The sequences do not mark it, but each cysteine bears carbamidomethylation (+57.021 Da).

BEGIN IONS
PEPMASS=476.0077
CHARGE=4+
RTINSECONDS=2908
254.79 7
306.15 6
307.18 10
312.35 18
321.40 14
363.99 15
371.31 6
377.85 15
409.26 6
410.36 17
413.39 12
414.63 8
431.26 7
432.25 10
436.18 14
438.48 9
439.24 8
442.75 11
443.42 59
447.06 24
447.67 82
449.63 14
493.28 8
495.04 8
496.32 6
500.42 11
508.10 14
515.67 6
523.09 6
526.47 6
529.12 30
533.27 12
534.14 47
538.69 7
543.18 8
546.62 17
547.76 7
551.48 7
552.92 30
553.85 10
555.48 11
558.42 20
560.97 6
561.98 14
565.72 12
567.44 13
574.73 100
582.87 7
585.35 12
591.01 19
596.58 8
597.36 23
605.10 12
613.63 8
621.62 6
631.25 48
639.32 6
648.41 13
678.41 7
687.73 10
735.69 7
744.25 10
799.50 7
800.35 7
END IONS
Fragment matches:
y10++	574.73
b11+++	447.67
y11++	631.25
b5++	321.40
b7++	413.39
y12++	687.73
y4+	432.25
b10++	613.63
b13++	799.50
y9++	538.69
Putative peptide: DQRKLIAERDDEKTAL
ID confidence: 0.99
Calculated mass: 1900.0014 Da
Error: +0.2 ppm
Share of listed intensity explained: 30%
Cleavages seen: 8 of 15
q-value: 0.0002
Protein match: Uncharacterized protein C458.02c (SPAC458.02c, Q9P3W6)
Protein's organism: Schizosaccharomyces pombe
Observed mass: 1900.002 Da
Residues the ladder does not order: D1-K4, E8-D10, T14-L16

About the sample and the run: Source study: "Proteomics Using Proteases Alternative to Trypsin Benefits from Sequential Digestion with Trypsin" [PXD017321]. The sample comes from Schizosaccharomyces pombe OY26. Sample conditions: strain: oy26; material: whole cell lysate; extract: in-gel digest with AspN. The proteins had been digested by Asp-N. These are CID spectra acquired on LTQ Orbitrap Elite. Fragment tolerance: 0.5 m/z.